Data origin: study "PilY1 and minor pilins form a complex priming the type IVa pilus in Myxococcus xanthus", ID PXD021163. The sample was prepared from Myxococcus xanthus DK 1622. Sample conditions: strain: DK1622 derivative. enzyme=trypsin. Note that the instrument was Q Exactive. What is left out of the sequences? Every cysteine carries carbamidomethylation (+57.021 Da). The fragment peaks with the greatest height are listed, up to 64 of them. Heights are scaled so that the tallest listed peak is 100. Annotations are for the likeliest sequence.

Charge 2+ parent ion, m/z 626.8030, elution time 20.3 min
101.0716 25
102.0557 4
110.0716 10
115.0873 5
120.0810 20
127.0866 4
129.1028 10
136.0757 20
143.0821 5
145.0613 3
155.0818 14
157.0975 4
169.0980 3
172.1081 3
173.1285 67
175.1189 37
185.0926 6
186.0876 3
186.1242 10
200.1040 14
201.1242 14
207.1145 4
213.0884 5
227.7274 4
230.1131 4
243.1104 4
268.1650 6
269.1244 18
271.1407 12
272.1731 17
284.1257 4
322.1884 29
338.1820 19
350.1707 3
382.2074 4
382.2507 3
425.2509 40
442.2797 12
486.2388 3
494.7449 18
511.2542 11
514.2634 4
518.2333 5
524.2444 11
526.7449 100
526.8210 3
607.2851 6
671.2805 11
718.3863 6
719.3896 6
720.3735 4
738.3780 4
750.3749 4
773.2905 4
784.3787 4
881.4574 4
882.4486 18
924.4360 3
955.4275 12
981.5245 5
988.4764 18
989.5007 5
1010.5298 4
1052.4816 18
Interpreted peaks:
y1: 175.1189
y2: 338.1820
y4: 524.2444
y5: 671.2805
y8: 955.4275
y9: 1052.4816
y9(2+): 526.7449
b2: 201.1242
y5-64: 607.2851
y9-64(2+): 494.7449
y9-17(2+): 518.2333
a2: 173.1285
internal PG-28: 127.0866
internal PG: 155.0818
internal PGN: 269.1244
internal PGNL: 382.2074
Imm-E: 102.0557
Imm-Y: 136.0757
Candidate sequences:
* TVPGNLM[+15.9949]GEYR: secure
Calculated mass: 1251.5918 Da
Bonds covered: 6 of 10
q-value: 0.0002
Protein: Lipoprotein (MXAN_2660, Q1D8Z4)
Location: 107-117
Organism: Myxococcus xanthus
Measured neutral mass: 1251.591 Da
Residues whose order the peaks leave open: T1-V2, G4-L6, G8-E9